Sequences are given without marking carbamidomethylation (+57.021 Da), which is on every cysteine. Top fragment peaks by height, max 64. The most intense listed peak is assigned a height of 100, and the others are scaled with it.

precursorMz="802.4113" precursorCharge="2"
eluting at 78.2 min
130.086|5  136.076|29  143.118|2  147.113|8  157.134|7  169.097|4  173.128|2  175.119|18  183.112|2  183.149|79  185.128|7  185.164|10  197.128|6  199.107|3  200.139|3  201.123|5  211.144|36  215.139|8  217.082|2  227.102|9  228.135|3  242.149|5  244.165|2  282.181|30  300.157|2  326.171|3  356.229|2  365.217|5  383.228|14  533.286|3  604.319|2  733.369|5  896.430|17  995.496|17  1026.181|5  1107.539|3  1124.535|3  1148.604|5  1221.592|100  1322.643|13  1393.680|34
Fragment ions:
ion	m/z
y1	175.119
y4	533.286
y6	733.369
y7	896.430
y8	995.496
y9	1124.535
y10	1221.592
y11	1322.643
y12	1393.680
b2	211.144
b3	282.181
b4	383.228
b4-H2O	365.217
a2	183.149
internal IA-CO	157.134
internal IA	185.128
internal TP	199.107
internal LN-CO	200.139
internal PE	227.102
internal LN	228.135
internal PEV	326.171
imm(Y)	136.076
Interpretation: PIATPEVYAEMLNR
Confidence: 0.99
Calculated monoisotopic mass: 1602.8076 Da | Error: +0.3 ppm | Share of listed intensity explained: 85% | Measured neutral mass: 1602.808 Da

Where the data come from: The proteins had been digested by trypsin. Instrument = Q Exactive.